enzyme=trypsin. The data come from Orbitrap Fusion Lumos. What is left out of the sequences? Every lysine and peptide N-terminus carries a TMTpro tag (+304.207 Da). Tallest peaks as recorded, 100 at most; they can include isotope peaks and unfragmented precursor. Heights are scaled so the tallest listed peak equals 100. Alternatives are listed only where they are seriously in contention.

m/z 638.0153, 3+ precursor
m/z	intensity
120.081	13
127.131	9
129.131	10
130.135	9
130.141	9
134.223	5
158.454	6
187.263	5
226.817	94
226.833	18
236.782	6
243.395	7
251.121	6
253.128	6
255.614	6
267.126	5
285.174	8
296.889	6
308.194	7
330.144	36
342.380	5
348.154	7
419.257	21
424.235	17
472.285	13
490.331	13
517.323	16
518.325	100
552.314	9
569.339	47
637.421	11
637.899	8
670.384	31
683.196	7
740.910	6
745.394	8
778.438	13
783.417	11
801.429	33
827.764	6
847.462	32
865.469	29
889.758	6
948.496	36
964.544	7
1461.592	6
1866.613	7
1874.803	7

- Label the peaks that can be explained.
  472.285: y4, 569.339: y5, 285.174: y5++, 670.384: y6, 801.429: y7, 948.496: y8, 419.257: b1, 518.325: b2, 778.438: b4, 865.469: b5, 964.544: b6, 552.314: y5-NH3, 783.417: y7-H2O, 847.462: b5-H2O, 490.331: a2, 308.194: internal PPL, 330.144: internal PYS-H2O, 348.154: internal PYS, 120.081: F immonium, 127.131: reporter ion, 129.131: reporter ion, 130.135: reporter ion, 130.141: reporter ion

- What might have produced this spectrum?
  NVPYSVFMTPPLSR (confident)

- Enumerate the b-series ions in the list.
  b1, b2, b4, b5 and b6.